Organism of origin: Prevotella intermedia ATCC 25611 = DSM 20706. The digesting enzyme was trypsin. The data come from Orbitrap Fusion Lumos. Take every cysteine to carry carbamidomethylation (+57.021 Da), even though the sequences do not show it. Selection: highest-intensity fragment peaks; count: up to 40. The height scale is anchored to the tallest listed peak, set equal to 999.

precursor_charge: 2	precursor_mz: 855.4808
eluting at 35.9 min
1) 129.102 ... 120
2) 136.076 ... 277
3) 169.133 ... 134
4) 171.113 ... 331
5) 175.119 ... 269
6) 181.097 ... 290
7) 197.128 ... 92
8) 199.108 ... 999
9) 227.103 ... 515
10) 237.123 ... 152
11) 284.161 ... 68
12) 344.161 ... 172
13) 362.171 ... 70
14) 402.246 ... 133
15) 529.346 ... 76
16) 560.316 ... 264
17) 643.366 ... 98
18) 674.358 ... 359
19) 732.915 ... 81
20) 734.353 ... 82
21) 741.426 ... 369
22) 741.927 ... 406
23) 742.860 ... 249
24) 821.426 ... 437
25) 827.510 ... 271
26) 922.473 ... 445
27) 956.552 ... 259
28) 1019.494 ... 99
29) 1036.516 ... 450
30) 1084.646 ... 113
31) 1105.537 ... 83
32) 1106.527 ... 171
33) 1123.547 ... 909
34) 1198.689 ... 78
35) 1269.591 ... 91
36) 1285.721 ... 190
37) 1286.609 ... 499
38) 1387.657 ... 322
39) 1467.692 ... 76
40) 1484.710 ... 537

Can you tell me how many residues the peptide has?
16 residues long.

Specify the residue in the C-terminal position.
R, that is, arginine.

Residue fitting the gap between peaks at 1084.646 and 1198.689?
The gap is 114.043, which matches asparagine (N), residue mass 114.043.

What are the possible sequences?
LDPVSNKEGQLAAIVR
Match probability: 99%
Next best: none found

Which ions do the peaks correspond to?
[(175.119, "y1+ +R"), (529.346, "y5+"), (827.510, "y8+ +GQL"), (956.552, "y9+ +E"), (1084.646, "y10+ +K"), (1198.689, "y11+ +N"), (1285.721, "y12+ +S"), (643.366, "y12++"), (741.426, "y14++ +PV"), (732.915, "y14-NH3++"), (284.161, "internal PVS"), (741.927, "y14++ isotope")]

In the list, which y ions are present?
y1, y5, y8, y9, y10, y11, y12 and y14.